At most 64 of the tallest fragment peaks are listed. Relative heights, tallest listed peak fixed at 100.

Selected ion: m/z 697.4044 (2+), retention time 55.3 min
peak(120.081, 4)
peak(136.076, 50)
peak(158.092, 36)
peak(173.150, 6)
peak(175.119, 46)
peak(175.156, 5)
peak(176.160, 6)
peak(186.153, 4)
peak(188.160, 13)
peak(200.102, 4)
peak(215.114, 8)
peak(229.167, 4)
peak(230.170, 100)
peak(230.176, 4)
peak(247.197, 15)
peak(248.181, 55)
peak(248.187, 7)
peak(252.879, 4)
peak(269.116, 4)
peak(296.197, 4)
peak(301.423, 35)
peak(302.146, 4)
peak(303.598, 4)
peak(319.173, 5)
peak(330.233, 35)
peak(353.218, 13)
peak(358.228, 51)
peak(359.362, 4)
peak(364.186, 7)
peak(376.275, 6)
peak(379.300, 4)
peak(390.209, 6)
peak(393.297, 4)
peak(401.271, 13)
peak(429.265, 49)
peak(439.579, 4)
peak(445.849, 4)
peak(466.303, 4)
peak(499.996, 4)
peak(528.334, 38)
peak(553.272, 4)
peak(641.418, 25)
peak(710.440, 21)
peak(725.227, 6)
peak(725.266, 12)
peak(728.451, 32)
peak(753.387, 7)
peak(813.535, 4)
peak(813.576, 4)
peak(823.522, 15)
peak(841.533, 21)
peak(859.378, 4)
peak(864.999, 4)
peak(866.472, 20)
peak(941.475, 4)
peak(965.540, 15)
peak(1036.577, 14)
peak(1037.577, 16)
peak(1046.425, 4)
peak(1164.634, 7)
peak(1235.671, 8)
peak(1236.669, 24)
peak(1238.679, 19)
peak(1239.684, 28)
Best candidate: (tmt)-QAVLSLYASGR [99%]
Monoisotopic mass: 1392.7928 Da | Error: +1.0 ppm | Bonds covered: 9 of 10 | Neutral mass: 1392.794 Da
Fragment ions:
peak(120.081, 4) <unknown>
peak(136.076, 50) <Imm-Y>
peak(158.092, 36) <y1-NH3+>
peak(173.150, 6) <unknown>
peak(175.119, 46) <y1+>
peak(175.156, 5) <unknown>
peak(176.160, 6) <unknown>
peak(186.153, 4) <unknown>
peak(188.160, 13) <unknown>
peak(200.102, 4) <unknown>
peak(215.114, 8) <y2-NH3+>
peak(229.167, 4) <unknown>
peak(230.170, 100) <cleaved tag>
peak(230.176, 4) <unknown>
peak(247.197, 15) <unknown>
peak(248.181, 55) <unknown>
peak(248.187, 7) <unknown>
peak(252.879, 4) <unknown>
peak(269.116, 4) <unknown>
peak(296.197, 4) <unknown>
peak(301.423, 35) <unknown>
peak(302.146, 4) <y3-NH3+>
peak(303.598, 4) <unknown>
peak(319.173, 5) <y3+>
peak(330.233, 35) <a1+>
peak(353.218, 13) <unknown>
peak(358.228, 51) <b1+>
peak(359.362, 4) <unknown>
peak(364.186, 7) <internal SLY>
peak(376.275, 6) <unknown>
peak(379.300, 4) <unknown>
peak(390.209, 6) <y4+>
peak(393.297, 4) <unknown>
peak(401.271, 13) <a2+>
peak(429.265, 49) <b2+>
peak(439.579, 4) <unknown>
peak(445.849, 4) <unknown>
peak(466.303, 4) <unknown>
peak(499.996, 4) <unknown>
peak(528.334, 38) <b3+>
peak(553.272, 4) <y5+>
peak(641.418, 25) <b4+>
peak(710.440, 21) <b5-H2O+>
peak(725.227, 6) <unknown>
peak(725.266, 12) <unknown>
peak(728.451, 32) <b5+>
peak(753.387, 7) <y7+>
peak(813.535, 4) <a6+>
peak(813.576, 4) <unknown>
peak(823.522, 15) <b6-H2O+>
peak(841.533, 21) <b6+>
peak(859.378, 4) <unknown>
peak(864.999, 4) <unknown>
peak(866.472, 20) <y8+>
peak(941.475, 4) <unknown>
peak(965.540, 15) <y9+>
peak(1036.577, 14) <y10+>
peak(1037.577, 16) <y10+ M+1>
peak(1046.425, 4) <unknown>
peak(1164.634, 7) <unknown>
peak(1235.671, 8) <unknown>
peak(1236.669, 24) <unknown>
peak(1238.679, 19) <unknown>
peak(1239.684, 28) <unknown>

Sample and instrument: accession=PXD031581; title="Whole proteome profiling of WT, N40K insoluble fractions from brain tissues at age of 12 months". Sample from Mus musculus. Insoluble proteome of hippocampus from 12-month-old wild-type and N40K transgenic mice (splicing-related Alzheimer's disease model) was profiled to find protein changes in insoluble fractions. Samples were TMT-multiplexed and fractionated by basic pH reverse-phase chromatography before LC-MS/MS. Recorded for this sample: run type: fraction series; material: hippocampus; time: 12 months of age; extract: RIPA-insoluble fraction (8 M urea, 2% SDS); tmt mix: wild type and N40K transgenic; fraction: 28. Digestion: trypsin. For these measurements the instrument was Q Exactive HF and fragmentation was done by HCD.